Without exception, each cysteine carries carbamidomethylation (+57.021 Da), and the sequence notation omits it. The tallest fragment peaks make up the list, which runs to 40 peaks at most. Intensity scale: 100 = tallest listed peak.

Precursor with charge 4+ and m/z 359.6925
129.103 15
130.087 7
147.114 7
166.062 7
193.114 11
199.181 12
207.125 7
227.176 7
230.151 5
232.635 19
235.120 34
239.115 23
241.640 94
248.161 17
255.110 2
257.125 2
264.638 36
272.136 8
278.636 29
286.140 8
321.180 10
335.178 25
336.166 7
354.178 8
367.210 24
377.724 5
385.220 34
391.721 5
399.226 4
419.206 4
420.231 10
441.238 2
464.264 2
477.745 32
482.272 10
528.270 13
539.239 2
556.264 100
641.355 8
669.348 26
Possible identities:
* DRFHLLGDPHTK - very strong, 99%
Calculated mass: 1434.7368 Da
Error: +2.8 ppm
Intensity explained: 90%
Cleavages seen: 10 of 11
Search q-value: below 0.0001
Protein match: Sialic acid-binding Ig-like lectin 9 (SIGLEC9, Q9Y336)
Location: 89-100
Assigned peaks: 129.103 -> y1-H2O+, 130.087 -> y1-NH3+, 147.114 -> y1+, 193.114 -> y3++, 199.181 -> internal LL-CO, 207.125 -> internal PH-CO, 227.176 -> internal LL, 230.151 -> y2-H2O+, 232.635 -> y4-H2O++, 235.120 -> internal PH, 239.115 -> internal HT, 241.640 -> y4++, 248.161 -> y2+, 255.110 -> b2-NH3+, 272.136 -> b2+, 278.636 -> b4++, 286.140 -> internal LGD, 335.178 -> b5++, 336.166 -> internal PHT, 367.210 -> y3-H2O+, 385.220 -> y3+, 391.721 -> b6++, 399.226 -> internal LLGD, 419.206 -> b3+, 420.231 -> b7++, 441.238 -> internal RFH, 464.264 -> y4-H2O+, 477.745 -> b8++, 482.272 -> y4+, 528.270 -> a4+, 539.239 -> b4-NH3+, 556.264 -> b4+, 641.355 -> a5+, 669.348 -> b5+

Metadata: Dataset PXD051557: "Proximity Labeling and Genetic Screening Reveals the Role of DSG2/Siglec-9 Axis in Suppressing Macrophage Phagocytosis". Taxonomy: Homo sapiens. Protease for the digest: trypsin. MS/MS on Q Exactive, fragmentation by HCD.